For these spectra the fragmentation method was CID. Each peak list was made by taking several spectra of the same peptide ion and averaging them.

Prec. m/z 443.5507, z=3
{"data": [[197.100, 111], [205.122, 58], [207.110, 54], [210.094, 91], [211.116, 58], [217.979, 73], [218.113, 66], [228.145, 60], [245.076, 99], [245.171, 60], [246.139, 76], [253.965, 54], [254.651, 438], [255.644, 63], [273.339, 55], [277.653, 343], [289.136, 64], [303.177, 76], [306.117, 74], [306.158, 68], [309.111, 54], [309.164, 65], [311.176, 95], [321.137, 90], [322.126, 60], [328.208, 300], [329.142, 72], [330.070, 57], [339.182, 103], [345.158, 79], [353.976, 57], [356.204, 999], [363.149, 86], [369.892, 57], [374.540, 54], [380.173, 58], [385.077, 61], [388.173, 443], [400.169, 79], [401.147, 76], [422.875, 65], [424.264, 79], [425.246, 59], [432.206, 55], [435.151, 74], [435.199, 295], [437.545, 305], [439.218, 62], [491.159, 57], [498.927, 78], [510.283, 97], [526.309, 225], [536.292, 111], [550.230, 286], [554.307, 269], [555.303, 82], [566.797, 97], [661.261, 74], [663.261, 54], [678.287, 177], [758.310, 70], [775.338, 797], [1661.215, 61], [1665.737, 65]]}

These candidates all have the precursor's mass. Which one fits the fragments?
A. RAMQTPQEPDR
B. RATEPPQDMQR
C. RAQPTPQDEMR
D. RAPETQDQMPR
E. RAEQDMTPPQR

Option C.

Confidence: very strong, 99%
What each peak is: b3 at 356.204, y6 at 775.338, y6++ at 388.173, b5++ at 277.653, p-H2O+++ at 437.545, a3 at 328.208, y3 at 435.199, y4 at 550.230, b5 at 554.307, a5 at 526.309, y5 at 678.287, b5-H2O at 536.292, b3-NH3 at 339.182, int. DE at 245.076, b5 M+1 at 555.303, y5-NH3 at 661.261, y6-NH3 at 758.310, y2 at 306.158, y2-NH3 at 289.136, b8-NH3++ at 439.218, b2 at 228.145, b2-NH3 at 211.116